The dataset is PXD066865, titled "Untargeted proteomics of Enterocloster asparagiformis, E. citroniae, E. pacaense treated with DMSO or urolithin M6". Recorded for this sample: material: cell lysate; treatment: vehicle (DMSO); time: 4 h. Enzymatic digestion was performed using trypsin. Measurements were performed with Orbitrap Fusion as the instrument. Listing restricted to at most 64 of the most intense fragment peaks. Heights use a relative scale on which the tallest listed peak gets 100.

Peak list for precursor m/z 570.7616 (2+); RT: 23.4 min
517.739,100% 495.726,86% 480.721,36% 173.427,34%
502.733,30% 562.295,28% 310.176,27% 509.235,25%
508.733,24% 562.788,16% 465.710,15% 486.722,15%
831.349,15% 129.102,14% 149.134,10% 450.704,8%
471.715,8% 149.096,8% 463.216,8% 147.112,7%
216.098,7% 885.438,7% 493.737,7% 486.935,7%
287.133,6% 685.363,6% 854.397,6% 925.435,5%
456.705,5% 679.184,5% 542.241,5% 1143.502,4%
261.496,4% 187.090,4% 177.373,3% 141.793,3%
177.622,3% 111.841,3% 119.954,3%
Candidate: TNAKDADDYK
Chance of being right: 90%
Molecular formula: C47H73N13O20
Mass error: -0.7 ppm
Explained intensity: 16%
Bonds covered: 4 of 9
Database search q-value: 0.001
Source protein: Cell wall-binding repeat protein (CLOSTASPAR_06705, C0DBP8)
Location: 477-486
Taxon: [Clostridium] asparagiforme
Observed mass: 1139.509 Da
Order not fixed by the main ion series: T1-N2, K4-D8
Labelled peaks: 129.102 y(1)-H2O, 147.112 y(1), 216.098 b(2), 287.133 b(3), 310.176 y(2), 463.216 y(8)^2+, 831.349 b(8), 854.397 y(7), 925.435 y(8)